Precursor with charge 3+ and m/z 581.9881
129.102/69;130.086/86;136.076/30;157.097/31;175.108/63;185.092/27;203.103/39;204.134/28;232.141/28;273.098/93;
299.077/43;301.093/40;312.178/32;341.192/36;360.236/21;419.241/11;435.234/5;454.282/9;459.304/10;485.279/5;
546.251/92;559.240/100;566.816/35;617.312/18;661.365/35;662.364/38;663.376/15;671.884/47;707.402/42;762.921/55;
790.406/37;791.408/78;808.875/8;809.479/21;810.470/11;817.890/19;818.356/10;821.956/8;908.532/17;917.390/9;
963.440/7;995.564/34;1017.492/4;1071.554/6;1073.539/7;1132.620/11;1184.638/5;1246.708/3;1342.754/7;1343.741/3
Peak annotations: 204.134 -> y2 +GK, 341.192 -> y3 +H, 454.282 -> y4 +L, 908.532 -> y8, 995.564 -> y9 +S, 1132.620 -> y10 +H, 566.816 -> y10^2+, 1342.754 -> y12 +PL, 671.884 -> y12^2+, 707.402 -> y13^2+ +A, 821.956 -> y15^2+ +TQ, 203.103 -> b2 +TT, 129.102 -> y1-H2O, 130.086 -> y1-NH3, 663.376 -> y12-NH3^2+, 762.921 -> y14-NH3^2+, 185.092 -> b2-H2O, 175.108 -> a2, 419.241 -> internal APLH, 435.234 -> internal PLHS
Matches:
1. TTQAPLHSVVQQLHGK [99%]
Modified residues: none
Theoretical neutral mass: 1742.9428 Da
Explained intensity: 43%
Backbone bonds with an ion: 10 of 15
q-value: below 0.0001
Observed mass: 1742.942 Da
Residues the ladder does not order: P5-L6, V9-Q12, G15-K16

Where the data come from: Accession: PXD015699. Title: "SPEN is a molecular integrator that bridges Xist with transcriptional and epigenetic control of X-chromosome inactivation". Taxon: Mus musculus. Sample details: material: nuclear extract; extract: GFP-trap immunoprecipitate. Proteolysis was carried out with trypsin. Recorded with HCD fragmentation (instrument: Q Exactive HF-X).